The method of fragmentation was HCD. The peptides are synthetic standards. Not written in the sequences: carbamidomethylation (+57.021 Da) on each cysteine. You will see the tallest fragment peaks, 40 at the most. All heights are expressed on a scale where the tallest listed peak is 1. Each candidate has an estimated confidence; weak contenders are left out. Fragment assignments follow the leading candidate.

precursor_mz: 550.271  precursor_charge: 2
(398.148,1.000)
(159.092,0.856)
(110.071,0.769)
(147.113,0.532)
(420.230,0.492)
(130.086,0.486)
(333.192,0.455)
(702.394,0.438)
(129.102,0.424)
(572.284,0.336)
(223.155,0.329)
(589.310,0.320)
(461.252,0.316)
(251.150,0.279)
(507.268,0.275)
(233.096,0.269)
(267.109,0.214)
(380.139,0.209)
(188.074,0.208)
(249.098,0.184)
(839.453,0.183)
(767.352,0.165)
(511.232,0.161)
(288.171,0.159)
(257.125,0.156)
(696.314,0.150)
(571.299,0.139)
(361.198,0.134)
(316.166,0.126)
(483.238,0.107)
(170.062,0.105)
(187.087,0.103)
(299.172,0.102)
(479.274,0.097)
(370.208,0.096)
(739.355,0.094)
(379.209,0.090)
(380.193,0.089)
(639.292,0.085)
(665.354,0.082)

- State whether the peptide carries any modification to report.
  No, there is none to report.

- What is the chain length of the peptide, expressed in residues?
  9 amino acid residues.

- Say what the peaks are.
  147.113: y1 +K; 333.192: y2 +W; 461.252: y4 +GA; 589.310: y5 +Q; 702.394: y6 +I; 839.453: y7 +H; 420.230: y7++; 398.148: b3 +MEH; 511.232: b4 +I; 639.292: b5 +Q; 696.314: b6 +G; 767.352: b7 +A; 129.102: y1-H2O; 130.086: y1-NH3; 316.166: y2-NH3; 572.284: y5-NH3; 380.139: b3-H2O; 233.096: a2; 483.238: a4; 739.355: a7; 223.155: int HI-CO; 249.098: int EH-H2O; 251.150: int HI; 257.125: int QGA; 267.109: int EH; 299.172: int IQG; 370.208: int IQGA; 379.209: int HIQ; 380.193: int EHI; 110.071: immonium H; 159.092: immonium W

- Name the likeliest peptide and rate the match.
  #1 MEHIQGAWK	0.99

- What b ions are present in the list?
  b3, b4, b5, b6 and b7.

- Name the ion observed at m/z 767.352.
  That peak, m/z 767.352, is b7: the first 7 residues (MEHIQGA), charge 1+.

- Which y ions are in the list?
  y1, y2, y4, y5, y6 and y7.

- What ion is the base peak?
  The ion observed at m/z 398.148 is b3. It represents the first 3 residues (MEH), charge 1+.